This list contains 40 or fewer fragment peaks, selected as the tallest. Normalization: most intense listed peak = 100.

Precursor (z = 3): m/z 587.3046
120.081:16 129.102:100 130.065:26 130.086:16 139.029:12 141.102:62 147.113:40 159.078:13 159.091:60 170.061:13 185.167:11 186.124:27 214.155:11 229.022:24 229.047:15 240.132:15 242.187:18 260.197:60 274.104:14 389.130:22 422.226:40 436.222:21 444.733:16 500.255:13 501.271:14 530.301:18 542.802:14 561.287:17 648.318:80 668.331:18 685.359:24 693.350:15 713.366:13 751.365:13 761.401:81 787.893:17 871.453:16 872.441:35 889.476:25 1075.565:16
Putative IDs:
1) [Carbamidomethyl]-KEKNQWQLSADDLK, 70%
2) K[Carbamidomethyl]EKNQWQLSADDLK, 20%
Protein match: 2',3'-cyclic-nucleotide 3'-phosphodiesterase (CNP, P09543); Organism: Homo sapiens; Measured neutral mass: 1758.892 Da
Peak labels, assuming the first: y1-H2O 129.102, y7 761.401, y6 648.318, imm W 159.091, y2 260.197, y1 147.113, y8-NH3 872.441, b1 186.124, y8 889.476, b5 685.359, int(SADD) 389.130, b6^2+ 436.222, b5-NH3 668.331, y2-H2O 242.187, y5 561.287, y13^2+ 787.893, b6 871.453, y1-NH3 130.086, b11^2+ 693.350, int(SAD) 274.104, int(SA) 159.078, b7^2+ 500.255

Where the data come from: In terms of species, the sample is from Homo sapiens. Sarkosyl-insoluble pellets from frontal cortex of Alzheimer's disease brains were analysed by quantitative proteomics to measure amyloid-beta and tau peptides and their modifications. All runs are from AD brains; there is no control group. Protein cleavage by Lys-N. Data were collected with HCD fragmentation on Orbitrap Eclipse.